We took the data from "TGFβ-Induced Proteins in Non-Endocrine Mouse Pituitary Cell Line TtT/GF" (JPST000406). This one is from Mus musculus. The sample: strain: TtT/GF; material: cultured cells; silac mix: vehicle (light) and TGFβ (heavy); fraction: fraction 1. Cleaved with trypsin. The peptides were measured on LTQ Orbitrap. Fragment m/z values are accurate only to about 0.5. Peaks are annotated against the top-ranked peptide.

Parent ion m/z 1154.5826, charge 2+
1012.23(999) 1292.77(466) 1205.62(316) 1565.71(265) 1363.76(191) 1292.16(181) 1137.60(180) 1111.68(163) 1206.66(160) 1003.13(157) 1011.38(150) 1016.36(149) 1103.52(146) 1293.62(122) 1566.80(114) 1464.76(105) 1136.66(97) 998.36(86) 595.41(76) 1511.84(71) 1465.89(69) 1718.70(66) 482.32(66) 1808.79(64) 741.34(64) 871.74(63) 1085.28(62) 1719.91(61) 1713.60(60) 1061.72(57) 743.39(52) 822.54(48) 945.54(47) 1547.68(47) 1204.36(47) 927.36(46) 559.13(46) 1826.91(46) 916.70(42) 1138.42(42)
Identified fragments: 482.32 y4+; 595.41 y5+ +L; 1205.62 y11+; 1292.77 y12+ +S; 1363.76 y13+ +A; 1464.76 y14+ +T; 1565.71 y15+ +T; 1012.23 y19++; 1061.72 y20++ +V; 743.39 b7+; 945.54 b9+ +TT; 1016.36 b10+ +A; 1103.52 b11+ +S; 1826.91 b18+; 1003.13 y19-H2O++; 927.36 b9-H2O+; 998.36 b10-H2O+; 1808.79 b18-H2O+; 1206.66 y11+ isotope; 1293.62 y12+ isotope; 1465.89 y14+ isotope; 1566.80 y15+ isotope
Proposed peptide: GEVPC(cam)TVTTASPLDDAVLSELK(+6), highly likely
Molecular formula: C92[13C]6H164N24O37S
Theoretical neutral mass: 2307.1611 Da
Error: -4.5 ppm
Matched intensity: 72%
Cleavages seen: 9 of 21
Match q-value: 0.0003
Protein's organism: Mus musculus
Order taken from the database: G1-E2, P4-V7, P12-V17, S19-K22